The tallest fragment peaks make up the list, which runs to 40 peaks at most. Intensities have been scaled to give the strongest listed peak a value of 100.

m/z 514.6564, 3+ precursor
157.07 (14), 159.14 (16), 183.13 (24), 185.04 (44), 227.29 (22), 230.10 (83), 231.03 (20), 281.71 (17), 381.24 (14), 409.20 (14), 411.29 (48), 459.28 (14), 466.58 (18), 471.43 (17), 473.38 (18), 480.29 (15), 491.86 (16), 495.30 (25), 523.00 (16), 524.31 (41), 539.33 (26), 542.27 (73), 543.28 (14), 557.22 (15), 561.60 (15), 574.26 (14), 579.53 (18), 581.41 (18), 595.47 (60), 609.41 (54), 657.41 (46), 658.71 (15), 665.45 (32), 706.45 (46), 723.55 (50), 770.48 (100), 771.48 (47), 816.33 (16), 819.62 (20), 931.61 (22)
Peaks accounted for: 185.04 [y1 +R[+10.0083]], 411.29 [y3 +LI], 524.31 [y4 +I], 595.47 [y5 +A], 723.55 [y6 +Q], 381.24 [b3 +K[+8.0142]LM], 480.29 [b4 +V], 609.41 [b5 +E], 706.45 [b6 +P], 523.00 [y9-H2O²⁺], 581.41 [y10²⁺ or a5], 819.62 [b7 or y7-NH3]
Putative peptide: K[+8.0142]LMVEPLQAILIR[+10.0083] - 0.99
Chemical formula: C58[13C]12H126N12[15N]6O17S
Calculated mass: 1540.9494 Da
Precursor mass error: -1.3 ppm
Intensity explained: 36%
Cleavages seen: 9 of 12
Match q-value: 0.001
Protein match: Cullin-2 (CUL2, Q13617)
Protein's organism: Homo sapiens
Measured neutral mass: 1540.947 Da
Order not shown by the fragments: K1-M3

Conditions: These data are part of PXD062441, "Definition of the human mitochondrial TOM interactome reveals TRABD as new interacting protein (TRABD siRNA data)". Taxonomy: Homo sapiens. Conditions of this sample: strain: HEK293 Flp-In T-REx; material: whole cell lysate; medium: SILAC DMEM high glucose with 10% dialyzed FBS; time: 72 h after siRNA transfection; silac mix: TRABD siRNA versus non-targeting siRNA. The peptides come from proteins digested with trypsin. Acquisition details: instrument Orbitrap Ascend, fragmentation HCD. Fragment masses are of low resolution, good to about 0.5 m/z.